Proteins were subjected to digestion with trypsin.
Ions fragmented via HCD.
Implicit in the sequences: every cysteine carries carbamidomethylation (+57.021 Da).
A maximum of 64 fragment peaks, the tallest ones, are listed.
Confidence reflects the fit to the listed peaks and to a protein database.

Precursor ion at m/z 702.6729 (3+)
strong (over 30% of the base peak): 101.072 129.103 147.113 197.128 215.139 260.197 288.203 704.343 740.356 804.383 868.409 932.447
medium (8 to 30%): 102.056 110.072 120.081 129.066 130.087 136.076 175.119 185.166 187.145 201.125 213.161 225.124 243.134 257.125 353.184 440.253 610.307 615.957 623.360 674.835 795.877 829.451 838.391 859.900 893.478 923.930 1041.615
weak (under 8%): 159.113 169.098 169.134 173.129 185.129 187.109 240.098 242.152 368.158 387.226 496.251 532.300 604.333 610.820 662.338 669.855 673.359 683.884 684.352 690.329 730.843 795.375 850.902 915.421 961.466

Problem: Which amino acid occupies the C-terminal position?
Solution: That is lysine (K).

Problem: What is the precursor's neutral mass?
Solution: It comes to 2104.997 Da, via (m/z − 1.00728) × 3.

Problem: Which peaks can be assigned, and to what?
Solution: y1 147.113, y2 260.197, y10^2 610.307, y11^2 674.835, y12^2 740.356, y13^2 804.383, y14^2 868.409, y15^2 932.447, b2 243.134, y1-H2O 129.103, y1-NH3 130.087, y13-H2O^2 795.375, y13-NH3^2 795.877, y14-NH3^2 859.900, y15-NH3^2 923.930, b2-H2O 225.124, b3-H2O 353.184, a1 102.056, a2 215.139, internal-IQ 242.152, internal-QQ 257.125, imm(Q) 101.072

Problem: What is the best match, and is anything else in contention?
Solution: EIQQQMESRDEETLELK (secure)

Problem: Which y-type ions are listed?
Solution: y1, y2, y10, y11, y12, y13, y14 and y15.

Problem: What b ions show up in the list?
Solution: b2.